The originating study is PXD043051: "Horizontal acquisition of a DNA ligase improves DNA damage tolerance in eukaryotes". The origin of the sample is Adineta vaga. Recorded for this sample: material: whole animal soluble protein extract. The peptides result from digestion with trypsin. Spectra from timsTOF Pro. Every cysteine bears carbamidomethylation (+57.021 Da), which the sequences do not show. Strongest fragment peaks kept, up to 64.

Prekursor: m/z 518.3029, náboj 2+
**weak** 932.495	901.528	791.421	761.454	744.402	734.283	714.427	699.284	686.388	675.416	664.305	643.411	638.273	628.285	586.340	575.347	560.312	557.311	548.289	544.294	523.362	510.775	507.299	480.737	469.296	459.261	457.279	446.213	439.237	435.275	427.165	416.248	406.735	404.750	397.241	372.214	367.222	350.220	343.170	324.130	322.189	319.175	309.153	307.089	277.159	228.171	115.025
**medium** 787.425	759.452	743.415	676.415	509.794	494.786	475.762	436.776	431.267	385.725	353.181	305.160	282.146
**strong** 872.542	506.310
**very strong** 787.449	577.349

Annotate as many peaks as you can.
322.189 y2 +FR
435.275 y3 +I
506.310 y4 +A
577.349 y5 +A
676.415 y6 +V
759.452 y7 +T[-18.0106]
872.542 y8 +L
436.776 y8(2+)
277.159 b2 +YL
459.261 b4 +T[-18.0106]V
714.427 b7 +AAI
305.160 y2-NH3
560.312 y5-NH3
431.267 a4
509.794 precursor-NH3(2+)

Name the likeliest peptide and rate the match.
YLT[-18.0106]VAAIFR - fairly confident

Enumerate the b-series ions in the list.
b2, b4 and b7.

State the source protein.
Uncharacterized protein (EDS130_LOCUS17032, A0A814JU97, Adineta ricciae), residues 752 to 760; number of other genes with the same peptide: 13.